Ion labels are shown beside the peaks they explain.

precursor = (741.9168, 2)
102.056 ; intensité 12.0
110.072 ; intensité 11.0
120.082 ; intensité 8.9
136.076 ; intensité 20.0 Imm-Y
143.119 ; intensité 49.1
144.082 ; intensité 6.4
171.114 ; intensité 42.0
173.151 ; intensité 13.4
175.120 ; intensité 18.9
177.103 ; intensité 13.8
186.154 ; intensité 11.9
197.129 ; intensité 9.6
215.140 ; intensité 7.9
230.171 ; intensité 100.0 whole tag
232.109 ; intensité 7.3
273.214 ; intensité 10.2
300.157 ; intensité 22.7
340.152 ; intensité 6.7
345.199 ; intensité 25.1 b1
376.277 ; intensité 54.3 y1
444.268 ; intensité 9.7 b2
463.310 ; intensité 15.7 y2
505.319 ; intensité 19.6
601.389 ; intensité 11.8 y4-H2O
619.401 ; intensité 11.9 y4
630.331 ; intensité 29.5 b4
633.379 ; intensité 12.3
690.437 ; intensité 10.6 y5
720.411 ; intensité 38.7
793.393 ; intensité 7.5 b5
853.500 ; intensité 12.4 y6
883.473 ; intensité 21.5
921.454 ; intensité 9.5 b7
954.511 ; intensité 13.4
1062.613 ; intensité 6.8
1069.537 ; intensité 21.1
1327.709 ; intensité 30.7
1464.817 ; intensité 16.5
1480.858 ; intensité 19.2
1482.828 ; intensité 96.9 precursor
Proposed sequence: (tmt)-DVADYAGVSK(tmt) 99%
PTMs: a TMT 6/10/11-plex tag on the N-terminus and a TMT 6/10/11-plex tag on K10
Monoisotopic mass: 1481.8132 Da
Error: +4.0 ppm
Backbone bonds with an ion: 8 of 9
Protein: LacI family DNA-binding transcriptional regulator (H16_B1806, Q0K086)
Species: Cupriavidus necator
Neutral mass: 1481.819 Da
Termini: one end was not made by the enzyme

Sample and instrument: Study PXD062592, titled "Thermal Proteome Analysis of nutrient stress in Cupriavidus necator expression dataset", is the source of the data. The analysed material came from Cupriavidus necator H16. Recorded for this sample: strain: H16; material: cells. Peptides were generated by digestion with trypsin. Acquisition instrument: Q Exactive. Fragments with a clear isotope pattern were recalculated as singly charged ions.